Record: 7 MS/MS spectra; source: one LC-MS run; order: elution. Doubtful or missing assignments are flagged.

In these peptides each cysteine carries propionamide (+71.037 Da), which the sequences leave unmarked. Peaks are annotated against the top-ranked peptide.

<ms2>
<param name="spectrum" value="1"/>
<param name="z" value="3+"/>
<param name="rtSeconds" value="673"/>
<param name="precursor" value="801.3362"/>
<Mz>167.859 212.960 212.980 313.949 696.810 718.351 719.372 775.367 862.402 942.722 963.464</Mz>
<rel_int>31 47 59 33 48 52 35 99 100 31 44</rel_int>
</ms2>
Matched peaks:
  696.810 y15++
  718.351 y8+
  775.367 y9+
  862.402 y10+
  963.464 y11+
Interpretation: GGGGNSSSSSSGSPTGCTSGGSSSPGAR at M+1
Confidence: 60%

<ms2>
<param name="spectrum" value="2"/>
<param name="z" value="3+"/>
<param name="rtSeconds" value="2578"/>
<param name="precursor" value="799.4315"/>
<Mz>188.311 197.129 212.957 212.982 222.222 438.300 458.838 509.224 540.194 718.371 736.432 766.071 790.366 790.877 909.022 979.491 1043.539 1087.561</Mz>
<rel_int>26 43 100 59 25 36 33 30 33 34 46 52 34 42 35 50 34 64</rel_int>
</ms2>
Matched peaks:
  197.129 b2+
  438.300 b4+
  718.371 y6+
  766.071 y20+++
  979.491 y17++
  1043.539 y18++
  1087.561 y9+
Interpretation: VPLKVQEADEAKLQQTEAELR at M+1
Confidence: 90%
Theoretical neutral mass: 2394.2755 Da

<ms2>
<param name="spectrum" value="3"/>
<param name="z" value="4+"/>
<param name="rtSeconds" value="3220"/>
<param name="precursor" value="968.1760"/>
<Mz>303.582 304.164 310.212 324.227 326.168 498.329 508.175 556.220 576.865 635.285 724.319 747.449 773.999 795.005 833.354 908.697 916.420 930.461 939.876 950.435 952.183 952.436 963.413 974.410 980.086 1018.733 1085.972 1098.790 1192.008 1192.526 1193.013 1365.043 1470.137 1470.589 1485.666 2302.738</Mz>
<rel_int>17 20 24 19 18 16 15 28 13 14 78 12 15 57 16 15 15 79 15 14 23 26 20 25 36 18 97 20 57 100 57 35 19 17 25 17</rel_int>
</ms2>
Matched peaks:
  304.164 y2+
  310.212 int(PIV)
  324.227 b3+
  635.285 y5+
  724.319 y19+++
  795.005 y21+++
  833.354 y22+++
  930.461 b9+
  963.413 prec-NH3++++
  980.086 y26+++
  1085.972 y19++
  1192.008 y21++
  1485.666 b14+
Interpretation: IPIVSSM[Oxidation]ADPLDDDPDPDEGRLEGSEQNSHMAEER at M+2
Confidence: 55%

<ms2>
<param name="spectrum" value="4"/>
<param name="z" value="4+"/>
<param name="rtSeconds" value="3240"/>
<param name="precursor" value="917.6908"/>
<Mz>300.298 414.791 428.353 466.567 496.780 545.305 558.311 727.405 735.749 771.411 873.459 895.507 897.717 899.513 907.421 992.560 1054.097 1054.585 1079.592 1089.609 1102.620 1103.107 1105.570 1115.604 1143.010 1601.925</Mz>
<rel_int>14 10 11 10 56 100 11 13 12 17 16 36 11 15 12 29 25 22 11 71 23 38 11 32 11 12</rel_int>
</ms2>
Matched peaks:
  496.780 y9++
  545.305 y10++
  727.405 y6+
  895.507 y8+
  992.560 y9+
  1054.097 y20++
  1089.609 y10+
  1102.620 y21++
Interpretation: SEGEGEAASADDGTANPPGAGPKPWQVPPPAPEVQVR at M+2
Confidence: 25%
Lower-ranked matches: SEGEGEAASADDGTANPPGAGPKPWQ[Deamidated]VPPPAPEVQVR at M+1, probability 20%; SEGEGEAASADDGTAN[Deamidated]PPGAGPKPWQVPPPAPEVQVR at M+1, probability 10%

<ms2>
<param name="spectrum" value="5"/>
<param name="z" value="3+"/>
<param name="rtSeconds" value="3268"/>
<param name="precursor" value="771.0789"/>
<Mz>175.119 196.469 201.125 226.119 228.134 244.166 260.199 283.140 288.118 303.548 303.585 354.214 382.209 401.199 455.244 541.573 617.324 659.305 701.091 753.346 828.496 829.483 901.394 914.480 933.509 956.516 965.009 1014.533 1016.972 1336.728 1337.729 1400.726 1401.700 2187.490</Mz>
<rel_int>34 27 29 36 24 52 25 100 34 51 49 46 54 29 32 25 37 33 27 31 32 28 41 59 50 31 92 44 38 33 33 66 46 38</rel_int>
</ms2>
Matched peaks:
  228.134 int(LGG)
  244.166 y4++
  260.199 y2+
  283.140 b3+
  288.118 int(TGE)
  354.214 a4+
  382.209 b4+
  828.496 y8+
  914.480 y18++
  965.009 y19++
  1014.533 y20++
  1336.728 y14-CH4SO+
  1337.729 y14-CH4SO+ M+1
  1400.726 y14+
Interpretation: GPQVTGELKGPGM[Oxidation]DVNLGGLNLK at M+1
Confidence: 80%
Lower-ranked matches: GPQVTGELKGP[Oxidation]GMDVNLGGLNLK at M+1, probability 10%

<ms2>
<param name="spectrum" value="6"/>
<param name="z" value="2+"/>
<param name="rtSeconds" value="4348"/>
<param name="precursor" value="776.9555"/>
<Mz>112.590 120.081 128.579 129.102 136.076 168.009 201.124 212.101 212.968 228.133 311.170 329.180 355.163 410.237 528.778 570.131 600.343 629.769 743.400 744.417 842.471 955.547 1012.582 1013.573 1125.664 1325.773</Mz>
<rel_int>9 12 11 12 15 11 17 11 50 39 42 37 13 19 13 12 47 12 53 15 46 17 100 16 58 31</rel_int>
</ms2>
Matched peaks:
  201.124 int(TV)
  228.133 b2+
  311.170 b3-H2O+
  329.180 b3+
  410.237 b4-H2O+
  600.343 y6+
  743.400 y7+
  842.471 y8+
  955.547 y9+
  1012.582 y10+
  1125.664 y11+
  1325.773 y13+
Interpretation: VQTVLGLVE[Methyl]PGTLGR
Confidence: 90%
Theoretical neutral mass: 1551.8984 Da
Precursor error: -1.3 ppm

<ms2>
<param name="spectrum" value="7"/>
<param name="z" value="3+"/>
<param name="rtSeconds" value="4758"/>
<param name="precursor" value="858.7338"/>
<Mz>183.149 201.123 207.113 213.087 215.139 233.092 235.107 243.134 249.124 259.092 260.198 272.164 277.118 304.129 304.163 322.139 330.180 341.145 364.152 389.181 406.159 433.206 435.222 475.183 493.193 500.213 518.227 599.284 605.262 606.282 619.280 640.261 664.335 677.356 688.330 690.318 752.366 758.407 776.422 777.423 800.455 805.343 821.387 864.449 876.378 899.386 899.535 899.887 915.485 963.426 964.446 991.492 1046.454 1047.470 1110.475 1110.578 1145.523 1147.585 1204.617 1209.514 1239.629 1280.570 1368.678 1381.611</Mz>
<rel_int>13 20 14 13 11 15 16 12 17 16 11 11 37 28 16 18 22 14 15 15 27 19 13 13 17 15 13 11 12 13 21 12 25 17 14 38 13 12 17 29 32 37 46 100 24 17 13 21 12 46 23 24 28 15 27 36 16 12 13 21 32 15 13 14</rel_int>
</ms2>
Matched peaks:
  233.092 b2-H2O+
  304.129 b3-H2O+
  304.163 y2+
  322.139 b3+
  433.206 y3+
  435.222 b4+
  518.227 int(PDGFT)
  605.262 y10++
  619.280 y4+
  677.356 b6+
  690.318 y5+
  758.407 b7-H2O+
  776.422 b7+
  777.423 b7+ M+1
  805.343 y6+
  876.378 y7+
  899.386 y16++
  899.887 y16++ M+1
  963.426 y8+
  1046.454 y9-CH4SO+
  1145.523 y10-CH4SO+
  1209.514 y10+
  1280.570 y11+
  1381.611 y12+
Interpretation: YSALLEVPDGFTAVM[Oxidation]SADAWEER at M+1
Confidence: 99%
Theoretical neutral mass: 2572.1792 Da

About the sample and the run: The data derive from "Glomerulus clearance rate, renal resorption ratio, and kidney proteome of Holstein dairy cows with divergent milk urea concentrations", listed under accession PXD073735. Organism(s): Bos taurus. The sample: strain: German Holstein; material: kidney cortex and medulla; medium: total mixed ration, 15% crude protein. Protease: trypsin. MS used: Q Exactive HF.